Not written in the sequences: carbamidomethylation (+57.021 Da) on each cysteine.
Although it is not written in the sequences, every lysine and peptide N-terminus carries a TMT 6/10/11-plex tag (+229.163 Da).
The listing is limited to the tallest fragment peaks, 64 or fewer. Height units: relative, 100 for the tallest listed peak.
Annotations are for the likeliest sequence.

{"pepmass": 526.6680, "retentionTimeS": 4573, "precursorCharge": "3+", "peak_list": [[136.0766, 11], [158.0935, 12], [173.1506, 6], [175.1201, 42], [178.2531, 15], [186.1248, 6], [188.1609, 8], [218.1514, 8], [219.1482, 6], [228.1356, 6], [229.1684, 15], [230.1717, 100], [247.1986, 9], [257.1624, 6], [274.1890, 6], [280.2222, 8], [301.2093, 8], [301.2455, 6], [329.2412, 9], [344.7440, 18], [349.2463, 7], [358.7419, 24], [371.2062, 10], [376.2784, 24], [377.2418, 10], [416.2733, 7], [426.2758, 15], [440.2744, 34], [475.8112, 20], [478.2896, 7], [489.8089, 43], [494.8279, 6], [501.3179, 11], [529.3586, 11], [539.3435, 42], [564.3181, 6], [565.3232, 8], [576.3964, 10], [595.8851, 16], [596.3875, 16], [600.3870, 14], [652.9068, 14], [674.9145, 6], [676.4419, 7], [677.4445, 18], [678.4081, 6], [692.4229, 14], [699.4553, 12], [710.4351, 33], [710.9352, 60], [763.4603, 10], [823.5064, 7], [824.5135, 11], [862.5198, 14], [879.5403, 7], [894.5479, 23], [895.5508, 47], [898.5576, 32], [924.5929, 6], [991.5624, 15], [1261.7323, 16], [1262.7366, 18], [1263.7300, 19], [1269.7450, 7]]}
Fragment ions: 175.1201 y1, 274.1890 y2, 501.3179 y4, 600.3870 y5, 699.4553 y6, 862.5198 y7, 991.5624 y8, 358.7419 b2^2, 879.5403 b3, 440.2744 b3^2, 489.8089 b4^2, 539.3435 b5^2, 595.8851 b6^2, 652.9068 b7^2, 158.0935 y1-NH3, 257.1624 y2-NH3, 371.2062 y3-NH3, 426.2758 internal-VVLN, 136.0766 Y immonium, 230.1717 intact tag, 596.3875 b6^2 13C
Proposed sequence: KEYVVLNVR
ID confidence: 99%
Molecular formula: C67[13C]8H126N16[15N]2O18; Monoisotopic mass: 1576.9707 Da; Bond coverage: 8 of 8

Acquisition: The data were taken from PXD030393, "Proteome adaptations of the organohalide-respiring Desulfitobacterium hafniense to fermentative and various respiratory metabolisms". Sample source (organism): Desulfitobacterium hafniense DCB-2. Sample details: strain: DCB-2; material: cells; extract: OFF-Gel peptide fraction; fraction: 12. Proteolysis was carried out with trypsin. Instrument: Orbitrap Fusion Lumos (fragmentation by HCD).